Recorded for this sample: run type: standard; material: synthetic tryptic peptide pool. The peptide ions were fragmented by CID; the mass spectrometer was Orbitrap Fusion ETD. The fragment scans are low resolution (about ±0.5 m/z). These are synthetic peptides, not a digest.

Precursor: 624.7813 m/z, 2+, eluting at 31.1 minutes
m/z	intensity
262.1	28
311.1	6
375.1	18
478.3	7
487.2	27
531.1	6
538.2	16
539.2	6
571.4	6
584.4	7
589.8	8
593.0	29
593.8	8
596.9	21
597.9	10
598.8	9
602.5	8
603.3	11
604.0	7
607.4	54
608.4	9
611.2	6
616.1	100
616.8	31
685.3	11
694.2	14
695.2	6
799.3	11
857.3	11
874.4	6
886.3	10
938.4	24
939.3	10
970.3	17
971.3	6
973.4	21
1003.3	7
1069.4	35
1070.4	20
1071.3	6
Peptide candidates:
1. [Acetyl]-HMGYDIDEVK: fairly confident, 85%
Modified residues: acetylation on the N-terminus
Calculated mass: 1247.5492 Da
Precursor mass error: -1.0 ppm
Bonds covered: 6 of 9
Fragment matches: 311.1 [b_2] | 375.1 [y_3] | 531.1 [b_4] | 603.3 [y_5] | 616.1 [precursor-H2O^2] | 874.4 [b_7] | 938.4 [y_8] | 939.3 [y_8+i] | 1003.3 [b_8] | 1069.4 [y_9] | 1070.4 [y_9+i]